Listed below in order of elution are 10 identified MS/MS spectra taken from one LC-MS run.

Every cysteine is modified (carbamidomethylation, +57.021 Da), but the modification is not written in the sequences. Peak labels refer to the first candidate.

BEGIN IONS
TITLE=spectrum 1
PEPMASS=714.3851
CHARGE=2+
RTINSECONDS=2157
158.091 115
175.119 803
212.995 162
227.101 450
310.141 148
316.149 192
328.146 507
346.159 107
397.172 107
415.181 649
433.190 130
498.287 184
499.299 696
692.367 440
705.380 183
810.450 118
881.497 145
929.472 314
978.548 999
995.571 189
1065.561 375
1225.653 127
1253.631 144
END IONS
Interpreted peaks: 175.119 y1 | 499.299 y5 | 995.571 y10 | 498.287 y10++ | 346.159 b3 | 433.190 b4 | 929.472 b9 | 1253.631 b13 | 158.091 y1-NH3 | 810.450 y8-NH3 | 881.497 y9-NH3 | 978.548 y10-NH3 | 1065.561 y11-NH3 | 227.101 b2-H2O | 328.146 b3-H2O | 415.181 b4-H2O | 1225.653 a13 | 705.380 precursor-H2O++
Match: (+42.01)-TTTSPAATRPGGLR (probable)
Calculated monoisotopic mass: 1426.7528 Da
Precursor mass error: +2.0 ppm

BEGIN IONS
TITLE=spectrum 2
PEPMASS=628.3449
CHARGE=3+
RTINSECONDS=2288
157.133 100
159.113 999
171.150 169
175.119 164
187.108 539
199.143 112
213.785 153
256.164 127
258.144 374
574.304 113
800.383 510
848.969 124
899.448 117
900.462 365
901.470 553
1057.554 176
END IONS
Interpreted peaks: 175.119 y1 | 800.383 y7 | 899.448 y8 | 848.969 y15++ | 187.108 b2 | 258.144 b3 | 159.113 a2
Match: SVALIEKDKVGGTCLHR (probable)
Calculated monoisotopic mass: 1882.0095 Da
Precursor mass error: +1.8 ppm

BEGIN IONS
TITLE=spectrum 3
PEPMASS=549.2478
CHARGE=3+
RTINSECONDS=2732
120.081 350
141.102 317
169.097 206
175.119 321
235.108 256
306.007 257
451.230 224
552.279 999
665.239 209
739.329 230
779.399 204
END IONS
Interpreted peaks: 175.119 y1 | 451.230 y3 | 552.279 y4 | 779.399 y6 | 739.329 y12++ | 169.097 b2 | 141.102 a2 | 120.081 F immonium
Match: APMGEHDENITFER (probable)
Calculated monoisotopic mass: 1644.7202 Da
Precursor mass error: +0.8 ppm

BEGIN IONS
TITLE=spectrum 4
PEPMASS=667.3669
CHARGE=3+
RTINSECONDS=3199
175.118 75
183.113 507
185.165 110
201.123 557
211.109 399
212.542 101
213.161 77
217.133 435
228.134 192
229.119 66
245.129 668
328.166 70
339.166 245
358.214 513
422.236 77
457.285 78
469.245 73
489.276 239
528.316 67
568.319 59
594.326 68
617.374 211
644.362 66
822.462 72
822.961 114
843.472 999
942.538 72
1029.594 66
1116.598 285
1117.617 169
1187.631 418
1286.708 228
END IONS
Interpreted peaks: 175.118 y1 | 489.276 y4 | 617.374 y5 | 843.472 y7 | 422.236 y7++ | 942.538 y8 | 1116.598 y10 | 1187.631 y11 | 594.326 y11++ | 1286.708 y12 | 822.462 y15++ | 229.119 b2 | 211.109 b2-H2O | 339.166 b3-H2O | 201.123 a2 | 185.165 int LV-CO | 213.161 int LV | 217.133 int PF-CO | 228.134 int VQ | 245.129 int PF | 358.214 int PFL | 528.316 int PFLVA | 822.961 y15++ iso1
Match: EVQPFLVASSVPEKGKER (secure)
Calculated monoisotopic mass: 1999.0738 Da
Precursor mass error: +2.5 ppm

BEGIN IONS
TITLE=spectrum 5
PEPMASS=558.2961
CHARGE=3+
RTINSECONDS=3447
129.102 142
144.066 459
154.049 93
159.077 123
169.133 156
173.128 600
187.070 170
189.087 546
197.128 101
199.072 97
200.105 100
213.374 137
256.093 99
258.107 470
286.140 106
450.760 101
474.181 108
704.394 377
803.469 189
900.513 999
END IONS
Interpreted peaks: 704.394 y7 | 803.469 y8 | 900.513 y9 | 450.760 y9++ | 474.181 b5 | 129.102 y1-H2O | 199.072 b2-H2O | 256.093 b3-H2O | 189.087 a2 | 159.077 int TG | 169.133 int VP-CO | 187.070 int GE | 197.128 int VP | 258.107 int GEA
Match: DTGEAISVPVGDVTKGK (probable)
Calculated monoisotopic mass: 1671.8679 Da
Precursor mass error: -0.9 ppm

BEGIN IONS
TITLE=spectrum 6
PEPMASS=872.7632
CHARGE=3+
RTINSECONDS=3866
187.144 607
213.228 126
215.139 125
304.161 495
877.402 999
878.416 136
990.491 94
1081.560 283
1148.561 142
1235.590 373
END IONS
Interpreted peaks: 304.161 y2 | 877.402 y7 | 990.491 y8 | 1148.561 y10 | 1235.590 y11 | 215.139 b2 | 1081.560 b10 | 187.144 a2
Match: TIEIGRPQADHYSGTLPYTPDER (probable)
Calculated monoisotopic mass: 2615.2616 Da
Precursor mass error: +2.4 ppm

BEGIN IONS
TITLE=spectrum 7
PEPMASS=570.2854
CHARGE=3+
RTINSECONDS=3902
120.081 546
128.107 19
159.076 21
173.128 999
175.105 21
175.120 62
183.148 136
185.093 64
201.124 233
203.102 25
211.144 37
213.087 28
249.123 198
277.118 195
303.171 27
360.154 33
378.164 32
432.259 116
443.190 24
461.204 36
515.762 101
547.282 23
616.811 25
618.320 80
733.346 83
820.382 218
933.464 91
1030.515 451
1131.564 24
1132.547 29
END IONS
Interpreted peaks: 175.120 y1 | 432.259 y3 | 547.282 y4 | 618.320 y5 | 733.346 y6 | 820.382 y7 | 933.464 y8 | 1030.515 y9 | 515.762 y9++ | 1131.564 y10 | 616.811 y11++ | 201.124 b2 | 173.128 a2 | 183.148 int PL-CO | 185.093 int TT-H2O | 203.102 int TT | 211.144 int PL | 249.123 int FE-CO | 277.118 int FE | 360.154 int FET-H2O | 378.164 int FET | 120.081 F immonium
Match: SLFETTPLSDADKER (secure)
Calculated monoisotopic mass: 1707.8315 Da
Precursor mass error: +1.7 ppm

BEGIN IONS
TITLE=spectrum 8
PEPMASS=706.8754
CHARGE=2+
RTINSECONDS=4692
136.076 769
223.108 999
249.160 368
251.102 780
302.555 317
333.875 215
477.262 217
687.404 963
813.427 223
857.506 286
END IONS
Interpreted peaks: 477.262 y5 | 687.404 y7 | 857.506 y9 | 251.102 b2 | 223.108 a2 | 136.076 Y immonium
Match: SYASFAVPLGATTK (probable)
Calculated monoisotopic mass: 1411.7347 Da
Precursor mass error: +1.1 ppm

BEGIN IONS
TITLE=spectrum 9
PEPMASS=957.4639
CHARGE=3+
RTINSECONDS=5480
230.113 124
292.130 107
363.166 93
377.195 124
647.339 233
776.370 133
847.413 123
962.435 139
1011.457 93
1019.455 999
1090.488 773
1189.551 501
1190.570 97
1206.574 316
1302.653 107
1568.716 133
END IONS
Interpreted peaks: 377.195 y3 | 647.339 y7 | 776.370 y8 | 847.413 y9 | 962.435 y10 | 1019.455 y11 | 1090.488 y12 | 1189.551 y13 | 1302.653 y14 | 230.113 b3 | 1206.574 b13 | 1568.716 b16 | 292.130 int YQ | 363.166 int YQA
Match: TGAVSAAPEHDAVYQAIVAGDAEGAAAAMR (probable)
Calculated monoisotopic mass: 2869.3665 Da
Precursor mass error: +1.2 ppm

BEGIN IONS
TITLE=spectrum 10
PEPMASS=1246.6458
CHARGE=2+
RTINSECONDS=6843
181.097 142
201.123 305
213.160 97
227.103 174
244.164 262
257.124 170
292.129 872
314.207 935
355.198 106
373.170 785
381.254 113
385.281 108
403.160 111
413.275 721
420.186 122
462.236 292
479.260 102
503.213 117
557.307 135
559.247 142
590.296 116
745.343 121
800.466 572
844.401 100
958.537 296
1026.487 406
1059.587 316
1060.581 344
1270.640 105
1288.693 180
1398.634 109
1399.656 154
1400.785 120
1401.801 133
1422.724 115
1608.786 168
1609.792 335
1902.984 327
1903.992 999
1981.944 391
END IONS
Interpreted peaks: 244.164 y2 | 800.466 y7 | 958.537 y9 | 1059.587 y10 | 1400.785 y13 | 1902.984 y17 | 462.236 b4 | 590.296 b5 | 355.198 y3-NH3 | 420.186 int YQQ | 503.213 int PFEE | 557.307 int PALFQ | 745.343 int PFEEIE | 1060.581 y10 iso1
Match: AVYQQPFEEIEVTSAPALFQPK (probable)
Calculated monoisotopic mass: 2491.2635 Da
Precursor mass error: +5.4 ppm

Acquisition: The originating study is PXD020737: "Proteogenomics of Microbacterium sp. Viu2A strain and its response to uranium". This one is from Microbacterium sp. Shotgun proteomics of the bacterium Microbacterium sp. Viu2A exposed to 10 µM uranyl nitrate versus an unexposed control. Cells were sampled 30 min, 4 h and 24 h after exposure, and proteins were identified against a database derived from the strain's complete genome. Proteins separated briefly by SDS-PAGE, excised as polyacrylamide bands, trypsin-digested; peptides analysed by nanoLC-MS/MS on a Q Exactive HF with a 180-min gradient. The sample: strain: Viu2A. Digestion protease: trypsin. Instrument: Q Exactive HF.